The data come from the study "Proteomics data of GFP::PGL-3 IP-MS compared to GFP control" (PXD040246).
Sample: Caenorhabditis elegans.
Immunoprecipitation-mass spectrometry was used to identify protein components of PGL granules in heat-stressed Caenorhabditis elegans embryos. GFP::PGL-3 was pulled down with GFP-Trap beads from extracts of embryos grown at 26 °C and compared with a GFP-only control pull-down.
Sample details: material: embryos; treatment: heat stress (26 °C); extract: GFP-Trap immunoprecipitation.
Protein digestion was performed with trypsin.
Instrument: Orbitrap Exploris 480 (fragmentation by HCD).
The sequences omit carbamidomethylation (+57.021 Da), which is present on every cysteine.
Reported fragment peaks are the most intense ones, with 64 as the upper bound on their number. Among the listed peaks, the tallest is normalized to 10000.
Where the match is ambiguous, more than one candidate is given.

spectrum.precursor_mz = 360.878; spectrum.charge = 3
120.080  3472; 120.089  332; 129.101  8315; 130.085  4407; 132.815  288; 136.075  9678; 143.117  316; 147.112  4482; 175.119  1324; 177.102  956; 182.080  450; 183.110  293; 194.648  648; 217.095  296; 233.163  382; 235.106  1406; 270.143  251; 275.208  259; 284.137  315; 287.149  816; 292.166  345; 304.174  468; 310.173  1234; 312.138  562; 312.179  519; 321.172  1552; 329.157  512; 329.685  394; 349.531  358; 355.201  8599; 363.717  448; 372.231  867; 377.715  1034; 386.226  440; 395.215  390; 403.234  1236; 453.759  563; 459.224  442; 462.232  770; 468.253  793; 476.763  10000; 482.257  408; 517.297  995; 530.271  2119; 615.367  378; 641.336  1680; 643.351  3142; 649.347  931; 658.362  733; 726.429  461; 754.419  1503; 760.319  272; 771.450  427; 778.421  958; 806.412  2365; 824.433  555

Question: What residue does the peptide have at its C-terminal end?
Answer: Lysine (K).

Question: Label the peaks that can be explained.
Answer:
* 147.112 = y1
* 310.173 = y2
* 649.347 = y5
* 476.763 = y7++
* 658.362 = b5
* 329.685 = b5++
* 771.450 = b6
* 386.226 = b6++
* 129.101 = y1-H2O
* 130.085 = y1-NH3
* 292.166 = y2-H2O
* 468.253 = y7-NH3++
* 641.336 = b5-NH3
* 321.172 = b5-NH3++
* 754.419 = b6-NH3
* 377.715 = b6-NH3++
* 355.201 = prec-NH3+++
* 304.174 = internal FR
* 530.271 = internal FRPE
* 120.080 = imm F
* 136.075 = imm Y

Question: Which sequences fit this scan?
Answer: {"KFRPEIYK": 0.99}